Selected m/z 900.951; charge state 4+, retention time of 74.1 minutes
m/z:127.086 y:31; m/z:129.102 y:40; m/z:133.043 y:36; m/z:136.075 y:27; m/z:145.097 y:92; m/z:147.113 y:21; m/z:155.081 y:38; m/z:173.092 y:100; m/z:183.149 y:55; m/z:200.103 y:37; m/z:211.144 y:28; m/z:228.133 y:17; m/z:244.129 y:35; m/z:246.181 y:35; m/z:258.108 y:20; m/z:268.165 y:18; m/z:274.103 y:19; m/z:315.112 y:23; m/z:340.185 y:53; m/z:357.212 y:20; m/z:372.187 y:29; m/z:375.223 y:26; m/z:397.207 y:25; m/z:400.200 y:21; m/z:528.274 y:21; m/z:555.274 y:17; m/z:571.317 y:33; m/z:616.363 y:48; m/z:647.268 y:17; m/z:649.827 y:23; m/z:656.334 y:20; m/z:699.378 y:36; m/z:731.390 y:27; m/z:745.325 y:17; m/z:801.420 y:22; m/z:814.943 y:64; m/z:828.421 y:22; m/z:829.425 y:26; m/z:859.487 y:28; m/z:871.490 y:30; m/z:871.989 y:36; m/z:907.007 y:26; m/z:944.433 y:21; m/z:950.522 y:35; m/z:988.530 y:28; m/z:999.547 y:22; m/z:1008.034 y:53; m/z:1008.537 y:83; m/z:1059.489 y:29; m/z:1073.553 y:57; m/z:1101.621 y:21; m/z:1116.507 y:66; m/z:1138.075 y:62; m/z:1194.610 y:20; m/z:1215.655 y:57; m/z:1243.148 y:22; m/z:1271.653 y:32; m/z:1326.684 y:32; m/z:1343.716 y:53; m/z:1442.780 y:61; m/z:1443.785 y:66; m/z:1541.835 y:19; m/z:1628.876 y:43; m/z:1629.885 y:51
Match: TAAQKAQEAC[+57.0215]GPLEMDSALSVVQNLEKDLQEVK - secure
Modifications: carbamidomethylation on C10 | Matched intensity: 88% | Cleavages seen: 28 of 32 | Protein: Talin-1 (TLN1, Q9Y490) | Taxon: Homo sapiens | Observed mass: 3599.775 Da
Peak assignments: 129.102 y1-H2O+ | 133.043 C(cam) immonium | 145.097 a2+ | 147.113 y1+ | 155.081 b2-H2O+ | 173.092 b2+ | 183.149 internal-PL-CO | 200.103 internal-AQ | 211.144 internal-PL | 228.133 internal-VQ | 244.129 b3+ | 246.181 y2+ | 258.108 internal-QE | 268.165 internal-GPL | 274.103 internal-DSA | 315.112 internal-C[+57.0215]GP | 340.185 internal-PLE | 357.212 y3-H2O+ | 372.187 b4+ | 375.223 y3+ | 397.207 internal-GPLE | 571.317 b6+ | 616.363 y5+ | 699.378 b7+ | 731.390 y6+ | 814.943 y14++ | 828.421 b8+ | 859.487 y7+ | 871.490 y15++ | 871.989 y15++ M+1 | 907.007 y16++ | 950.522 y17++ | 988.530 y8+ | 1008.034 y18++ | 1008.537 y18++ M+1 | 1059.489 b10+ | 1073.553 y19++ | 1101.621 y9+ | 1116.507 b11+ | 1138.075 y20++ | 1194.610 y21++ | 1215.655 y10+ | 1243.148 y22++ | 1271.653 y23++ | 1326.684 y11-NH3+ | 1343.716 y11+ | 1442.780 y12+ | 1443.785 y12+ M+1 | 1541.835 y13+ | 1628.876 y14+ | 1629.885 y14+ M+1

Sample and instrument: Derived from Homo sapiens. Sample details: clinical group: histologically normal; time: fetal; material: testis; extract: basic reversed-phase peptide fractionation; method: basic reversed-phase fractionation, LTQ Orbitrap Elite; fraction: 09. Digestion: trypsin. Method used for fragmentation: HCD.